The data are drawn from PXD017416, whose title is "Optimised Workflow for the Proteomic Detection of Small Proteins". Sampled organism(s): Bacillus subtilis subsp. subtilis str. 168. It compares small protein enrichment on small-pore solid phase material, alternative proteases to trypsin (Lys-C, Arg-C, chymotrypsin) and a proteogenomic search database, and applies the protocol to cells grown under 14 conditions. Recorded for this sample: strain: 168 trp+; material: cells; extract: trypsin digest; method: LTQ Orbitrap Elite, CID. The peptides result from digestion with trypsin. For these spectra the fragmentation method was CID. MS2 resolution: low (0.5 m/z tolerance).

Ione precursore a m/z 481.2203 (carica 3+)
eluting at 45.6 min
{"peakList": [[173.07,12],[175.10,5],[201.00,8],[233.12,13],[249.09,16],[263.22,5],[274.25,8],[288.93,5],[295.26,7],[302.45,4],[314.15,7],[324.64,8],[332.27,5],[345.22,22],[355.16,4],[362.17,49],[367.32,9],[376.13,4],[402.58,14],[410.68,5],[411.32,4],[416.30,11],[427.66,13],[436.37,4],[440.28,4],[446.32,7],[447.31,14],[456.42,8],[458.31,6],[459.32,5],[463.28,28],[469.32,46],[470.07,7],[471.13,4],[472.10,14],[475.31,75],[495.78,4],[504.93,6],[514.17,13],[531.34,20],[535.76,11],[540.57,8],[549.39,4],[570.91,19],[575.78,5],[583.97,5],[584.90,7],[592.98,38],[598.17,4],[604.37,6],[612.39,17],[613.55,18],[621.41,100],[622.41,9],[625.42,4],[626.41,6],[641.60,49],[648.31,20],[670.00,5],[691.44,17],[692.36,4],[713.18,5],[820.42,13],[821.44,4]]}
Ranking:
  C[+57.0215]PNIHEC[+57.0215]WAVR (99%)
Modified residues: carbamidomethylation on C1 and carbamidomethylation on C7 | Elemental formula: C61H92N20O17S2 | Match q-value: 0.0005 | Protein match: Lipoyl synthase (lipA, O32129) | Residues: 45-55 | Order not fixed by the main ion series: I4-H5
Peaks accounted for:
y3++ 173.07
y1 175.10
y2 274.25
y3 345.22
b3-NH3 355.16
b6-H2O++ 367.32
y6++ 410.68
b7-H2O++ 447.31
b7++ 456.42
p-H2O+++ 475.31
y4 531.34
y8++ 535.76
b8++ 549.39
y9++ 592.98
y10++ 641.60
y5 691.44
y5 M+1 692.36
y6 820.42
y6 M+1 821.44